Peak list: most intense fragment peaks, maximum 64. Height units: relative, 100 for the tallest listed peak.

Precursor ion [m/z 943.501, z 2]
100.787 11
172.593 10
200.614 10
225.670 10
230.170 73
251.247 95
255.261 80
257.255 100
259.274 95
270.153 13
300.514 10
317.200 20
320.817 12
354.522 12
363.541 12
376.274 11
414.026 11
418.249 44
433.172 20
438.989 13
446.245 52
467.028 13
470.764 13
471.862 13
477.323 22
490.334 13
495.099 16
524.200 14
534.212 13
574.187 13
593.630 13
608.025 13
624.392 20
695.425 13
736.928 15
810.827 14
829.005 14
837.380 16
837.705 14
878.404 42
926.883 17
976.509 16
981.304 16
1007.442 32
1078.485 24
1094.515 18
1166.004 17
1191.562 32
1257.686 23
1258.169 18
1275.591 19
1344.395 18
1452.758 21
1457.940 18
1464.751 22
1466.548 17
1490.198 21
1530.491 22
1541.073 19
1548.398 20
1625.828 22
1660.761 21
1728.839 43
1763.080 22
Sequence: [TMT6plex]-SEPYGDEALAFTK[TMT6plex] (confidence 99%)
PTMs: a TMT 6/10/11-plex tag on the N-terminus and a TMT 6/10/11-plex tag on K13; Cleavages seen: 9 of 12; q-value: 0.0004; Protein: Staphylococcal nuclease domain-containing protein 1 (MGAL_10B092222A, A0A8B6CGD1)
Peaks accounted for: 230.170 [intact tag], 317.200 [b1], 376.274 [y1], 418.249 [a2], 433.172 [internal PYGD], 446.245 [b2], 477.323 [y2], 624.392 [y3], 695.425 [y4], 878.404 [b6], 1007.442 [b7], 1078.485 [b8], 1191.562 [b9]

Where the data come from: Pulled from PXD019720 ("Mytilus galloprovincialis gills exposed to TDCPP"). Sample: Mytilus galloprovincialis. The sample: run type: fraction series; material: gills; mixed conditions: control, solvent control (acetone) and TDCPP 10 µg/L at 7 and 28 days; extract: high pH reversed-phase peptide fraction; fraction: fraction 3. Proteolysis was carried out with trypsin. Data were collected on LTQ Orbitrap Elite.